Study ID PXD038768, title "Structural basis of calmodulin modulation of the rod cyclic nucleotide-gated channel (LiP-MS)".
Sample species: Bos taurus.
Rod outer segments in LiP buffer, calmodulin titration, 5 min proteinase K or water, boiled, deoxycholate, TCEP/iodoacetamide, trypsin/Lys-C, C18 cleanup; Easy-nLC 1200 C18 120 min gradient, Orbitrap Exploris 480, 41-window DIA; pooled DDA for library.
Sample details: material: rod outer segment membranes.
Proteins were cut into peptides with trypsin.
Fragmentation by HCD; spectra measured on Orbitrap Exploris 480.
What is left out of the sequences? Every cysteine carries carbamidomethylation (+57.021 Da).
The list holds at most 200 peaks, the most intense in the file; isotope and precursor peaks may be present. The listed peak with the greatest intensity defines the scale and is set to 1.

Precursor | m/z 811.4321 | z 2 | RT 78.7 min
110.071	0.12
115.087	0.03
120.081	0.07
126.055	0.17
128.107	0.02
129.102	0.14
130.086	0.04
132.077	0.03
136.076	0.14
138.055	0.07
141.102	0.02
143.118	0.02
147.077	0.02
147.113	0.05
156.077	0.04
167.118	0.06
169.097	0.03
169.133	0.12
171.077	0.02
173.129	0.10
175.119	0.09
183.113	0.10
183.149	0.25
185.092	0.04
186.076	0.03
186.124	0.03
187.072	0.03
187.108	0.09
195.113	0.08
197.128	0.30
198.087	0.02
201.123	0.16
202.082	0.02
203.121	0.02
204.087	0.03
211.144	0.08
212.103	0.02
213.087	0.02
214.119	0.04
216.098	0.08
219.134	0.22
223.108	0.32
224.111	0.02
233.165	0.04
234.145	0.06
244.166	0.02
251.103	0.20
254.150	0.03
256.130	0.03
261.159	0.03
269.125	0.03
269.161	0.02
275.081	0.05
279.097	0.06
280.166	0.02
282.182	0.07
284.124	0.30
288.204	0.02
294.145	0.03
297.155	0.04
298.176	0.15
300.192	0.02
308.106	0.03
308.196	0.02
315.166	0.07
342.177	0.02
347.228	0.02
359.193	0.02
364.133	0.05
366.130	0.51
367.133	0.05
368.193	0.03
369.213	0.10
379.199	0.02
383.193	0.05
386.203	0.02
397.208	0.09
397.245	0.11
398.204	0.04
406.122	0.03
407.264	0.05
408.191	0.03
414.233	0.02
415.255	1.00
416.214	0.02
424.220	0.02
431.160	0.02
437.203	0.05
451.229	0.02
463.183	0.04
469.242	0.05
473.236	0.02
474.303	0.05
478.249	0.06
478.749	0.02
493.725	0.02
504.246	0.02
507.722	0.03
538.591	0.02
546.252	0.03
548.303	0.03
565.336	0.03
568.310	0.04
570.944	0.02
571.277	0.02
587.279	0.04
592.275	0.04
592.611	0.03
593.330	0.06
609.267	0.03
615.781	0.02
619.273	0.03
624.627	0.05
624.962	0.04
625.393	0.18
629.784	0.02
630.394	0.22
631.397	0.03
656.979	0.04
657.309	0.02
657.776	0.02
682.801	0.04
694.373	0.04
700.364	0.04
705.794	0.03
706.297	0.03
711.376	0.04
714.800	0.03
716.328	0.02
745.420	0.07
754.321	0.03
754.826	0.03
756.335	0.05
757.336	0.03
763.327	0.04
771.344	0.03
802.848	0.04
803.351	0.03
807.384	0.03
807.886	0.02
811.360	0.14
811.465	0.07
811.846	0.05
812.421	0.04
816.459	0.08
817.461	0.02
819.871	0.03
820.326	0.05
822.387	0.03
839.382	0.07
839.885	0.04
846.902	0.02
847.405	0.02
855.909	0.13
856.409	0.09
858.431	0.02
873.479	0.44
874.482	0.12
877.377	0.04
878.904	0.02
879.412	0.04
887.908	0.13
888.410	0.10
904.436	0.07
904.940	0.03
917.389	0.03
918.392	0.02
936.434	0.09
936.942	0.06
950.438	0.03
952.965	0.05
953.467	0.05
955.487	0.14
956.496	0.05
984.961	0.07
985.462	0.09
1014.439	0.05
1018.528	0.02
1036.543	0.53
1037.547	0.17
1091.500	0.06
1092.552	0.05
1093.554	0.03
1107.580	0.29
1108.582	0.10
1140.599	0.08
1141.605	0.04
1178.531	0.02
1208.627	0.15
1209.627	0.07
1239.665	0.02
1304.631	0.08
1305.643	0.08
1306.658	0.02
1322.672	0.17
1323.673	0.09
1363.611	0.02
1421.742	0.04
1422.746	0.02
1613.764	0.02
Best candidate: VTVNTAYGAN[Deamidated]GVSVLR [0.99]
Formula: C70H116N20O24
Error: +1.5 ppm
Explained intensity: 27%
Taxon: Bos taurus
Precursor neutral mass: 1620.850 Da
Order taken from the database: V1-T2, G11-V12, S13-V14
Peak annotations: 136.076 imm. Y, 173.129 a2+, 175.119 y1+, 183.113 b2-H2O+, 201.123 b2+, 282.182 b3-H2O+, 288.204 y2+, 297.155 int. TVN-H2O, 300.192 b3+, 315.166 int. TVN, 386.203 int. VNTA, 397.208 b4-NH3+, 414.233 b4+, 416.214 int. TVNT, 474.303 y4+, 568.310 b6-H2O+, 630.394 y6+, 631.397 y6+ M+1, 711.376 y14++, 745.420 y7+, 816.459 y8+, 817.461 y8+ M+1, 873.479 y9+, 874.482 y9+ M+1, 1018.528 y10-H2O+, 1036.543 y10+, 1037.547 y10+ M+1, 1107.580 y11+, 1108.582 y11+ M+1, 1208.627 y12+, 1209.627 y12+ M+1, 1322.672 y13+, 1323.673 y13+ M+1, 1421.742 y14+, 1422.746 y14+ M+1